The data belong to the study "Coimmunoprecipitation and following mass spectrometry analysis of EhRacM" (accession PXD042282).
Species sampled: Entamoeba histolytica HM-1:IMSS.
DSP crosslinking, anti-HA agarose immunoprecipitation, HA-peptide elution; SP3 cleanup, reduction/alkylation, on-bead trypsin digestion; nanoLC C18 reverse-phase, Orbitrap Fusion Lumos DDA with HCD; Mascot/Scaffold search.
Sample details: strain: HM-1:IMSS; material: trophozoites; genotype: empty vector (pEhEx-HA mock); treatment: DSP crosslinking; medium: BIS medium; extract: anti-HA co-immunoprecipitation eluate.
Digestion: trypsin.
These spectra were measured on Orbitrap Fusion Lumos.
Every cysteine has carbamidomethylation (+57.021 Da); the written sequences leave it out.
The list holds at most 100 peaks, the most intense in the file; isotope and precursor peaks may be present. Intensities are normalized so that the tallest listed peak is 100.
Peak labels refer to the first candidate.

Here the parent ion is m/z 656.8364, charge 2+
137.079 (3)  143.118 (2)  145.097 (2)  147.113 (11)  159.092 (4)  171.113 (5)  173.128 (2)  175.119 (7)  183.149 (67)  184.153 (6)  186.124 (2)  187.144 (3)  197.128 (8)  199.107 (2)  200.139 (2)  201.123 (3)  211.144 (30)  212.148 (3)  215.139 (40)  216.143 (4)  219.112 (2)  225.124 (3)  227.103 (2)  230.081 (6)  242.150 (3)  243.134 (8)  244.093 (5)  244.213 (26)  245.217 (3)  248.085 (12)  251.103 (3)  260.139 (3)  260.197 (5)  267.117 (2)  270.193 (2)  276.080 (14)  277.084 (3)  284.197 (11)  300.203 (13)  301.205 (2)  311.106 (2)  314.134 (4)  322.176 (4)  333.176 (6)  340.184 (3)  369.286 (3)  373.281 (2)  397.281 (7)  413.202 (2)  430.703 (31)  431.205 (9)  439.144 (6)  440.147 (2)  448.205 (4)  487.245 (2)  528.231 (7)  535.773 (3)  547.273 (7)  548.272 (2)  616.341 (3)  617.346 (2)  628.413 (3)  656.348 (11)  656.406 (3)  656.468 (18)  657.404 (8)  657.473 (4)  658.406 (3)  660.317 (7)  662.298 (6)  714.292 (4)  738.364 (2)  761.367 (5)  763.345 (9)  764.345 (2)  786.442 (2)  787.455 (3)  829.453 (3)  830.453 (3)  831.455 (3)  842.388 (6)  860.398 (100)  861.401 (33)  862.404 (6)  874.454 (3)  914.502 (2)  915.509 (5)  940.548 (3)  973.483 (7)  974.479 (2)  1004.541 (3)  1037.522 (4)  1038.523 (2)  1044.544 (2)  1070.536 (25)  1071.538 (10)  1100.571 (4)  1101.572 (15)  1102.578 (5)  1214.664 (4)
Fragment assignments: 147.113 y1, 333.176 y3, 448.205 y4, 547.273 y5, 662.298 y6, 763.345 y7, 860.398 y8, 430.703 y8 2+, 973.483 y9, 487.245 y9 2+, 1070.536 y10, 535.773 y10 2+, 243.134 b2, 340.184 b3, 1037.522 b10, 842.388 y8-H2O, 225.124 b2-H2O, 322.176 b3-H2O, 215.139 a2, 171.113 int(PT-CO), 183.149 int(IP-CO), 199.107 int(PT), 211.144 int(IP), 314.134 int(PTD), 413.202 int(PTDV), 528.231 int(PTDVD), 184.153 int(IP-CO) iso1, 212.148 int(IP) iso1, 216.143 a2 iso1, 431.205 y8 2+ iso1, 548.272 y5 iso1, 764.345 y7 iso1, 861.401 y8 iso1, 862.404 y8 iso2, 974.479 y9 iso1, 1038.523 b10 iso1, 1071.538 y10 iso1
Candidate: EIPLPTDVDGEK, 0.99
PTMs: none
Formula: C57H93N13O22
Theoretical neutral mass: 1311.6558 Da
Precursor mass error: +1.9 ppm
Matched intensity: 61%
Bonds covered: 10 of 11
Protein: Heat shock protein, Hsp20 family (EHI_125830, A0A8U0WPM5)
Residues the ladder does not order: E1-I2